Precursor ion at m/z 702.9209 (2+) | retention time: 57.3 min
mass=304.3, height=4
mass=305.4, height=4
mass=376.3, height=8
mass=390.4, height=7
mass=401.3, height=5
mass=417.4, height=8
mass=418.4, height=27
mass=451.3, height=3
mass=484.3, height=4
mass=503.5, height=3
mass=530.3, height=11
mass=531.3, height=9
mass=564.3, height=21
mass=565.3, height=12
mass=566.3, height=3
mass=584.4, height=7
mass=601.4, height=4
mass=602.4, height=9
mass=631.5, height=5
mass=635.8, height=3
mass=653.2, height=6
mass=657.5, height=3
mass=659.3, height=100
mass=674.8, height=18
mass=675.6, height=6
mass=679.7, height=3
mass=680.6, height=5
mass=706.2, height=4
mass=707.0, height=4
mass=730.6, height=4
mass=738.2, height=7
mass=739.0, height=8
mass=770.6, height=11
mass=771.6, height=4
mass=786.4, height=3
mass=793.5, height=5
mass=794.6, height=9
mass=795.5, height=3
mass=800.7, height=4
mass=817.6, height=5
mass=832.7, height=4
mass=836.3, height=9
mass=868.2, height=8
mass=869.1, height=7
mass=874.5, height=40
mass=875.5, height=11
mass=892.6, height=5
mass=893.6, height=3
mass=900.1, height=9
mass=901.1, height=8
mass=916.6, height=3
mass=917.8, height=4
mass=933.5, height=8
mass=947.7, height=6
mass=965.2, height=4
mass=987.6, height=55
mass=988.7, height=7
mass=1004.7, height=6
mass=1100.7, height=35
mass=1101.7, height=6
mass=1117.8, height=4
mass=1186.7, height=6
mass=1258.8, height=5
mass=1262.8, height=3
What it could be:
- (+304.21)-LIGSAEELIR, 0.99
Modified residues: an iTRAQ 8-plex tag on the N-terminus | Theoretical neutral mass: 1403.8291 Da | Error: -1.3 ppm | Share of listed intensity explained: 45% | Bonds covered: 7 of 9 | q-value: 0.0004
Peaks accounted for:
- 659.3: y5
- 987.6: y9
- 874.5: y8
- 418.4: b1
- 875.5: b6
- 530.3: y4
- 390.4: a1
- 988.7: y9 isotope
- 1004.7: b7
- 401.3: y3
- 817.6: y7
- 1117.8: b8
- 657.5: b4-H2O
- 503.5: a2

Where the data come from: Source organism: Rattus rattus. Sample details: material: INS-1E insulinoma cells; strain: INS-1E. Enzymatic digestion was performed using trypsin. Acquisition: CID on LTQ Orbitrap Velos. Expect fragment mass errors of up to 0.5 m/z.